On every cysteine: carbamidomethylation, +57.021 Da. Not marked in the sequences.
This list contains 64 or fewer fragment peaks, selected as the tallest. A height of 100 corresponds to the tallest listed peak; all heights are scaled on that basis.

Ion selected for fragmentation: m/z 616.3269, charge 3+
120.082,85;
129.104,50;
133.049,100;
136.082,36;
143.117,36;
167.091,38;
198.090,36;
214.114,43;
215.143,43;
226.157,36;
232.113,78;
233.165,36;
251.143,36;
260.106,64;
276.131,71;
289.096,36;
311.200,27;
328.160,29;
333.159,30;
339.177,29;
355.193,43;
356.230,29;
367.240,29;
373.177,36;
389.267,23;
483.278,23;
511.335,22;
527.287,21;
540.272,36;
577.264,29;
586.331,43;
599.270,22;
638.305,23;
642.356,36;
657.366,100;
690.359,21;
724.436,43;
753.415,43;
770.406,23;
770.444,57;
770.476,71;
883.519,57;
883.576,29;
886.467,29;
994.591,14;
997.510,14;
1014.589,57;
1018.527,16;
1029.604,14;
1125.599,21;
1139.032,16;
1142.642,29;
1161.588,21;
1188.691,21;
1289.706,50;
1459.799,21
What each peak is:
y5 586.331
y6 657.366
y7 770.444
y8 883.519
y9 1014.589
y10 1142.642
y11 1289.706
y13 1459.799
b3 289.096
y3-H2O 355.193
y7-NH3 753.415
y10-NH3 1125.599
y16-H2O++ 886.467
imm. F 120.082
Ranking:
#1 GACVGIFQMILAGREPK	confident, 99%
Elemental formula: C81H135N23O22S2
Calculated monoisotopic mass: 1845.9593 Da
Explained intensity: 32%
Bond coverage: 9 of 16
From protein: Intraflagellar transport protein 56 (Ift56, Q8BS45)
Protein positions: 502-518
Measured neutral mass: 1845.959 Da
Residues the ladder does not order: G1-C3, G5-I6, G13-K17

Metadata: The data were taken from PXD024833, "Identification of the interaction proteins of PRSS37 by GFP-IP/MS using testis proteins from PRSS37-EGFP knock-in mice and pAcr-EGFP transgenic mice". This one is from Mus musculus. Sample details: material: testis; genotype: pAcr-EGFP transgenic; extract: anti-GFP immunoprecipitation. The proteins underwent trypsin digestion. Acquired on TripleTOF 5600.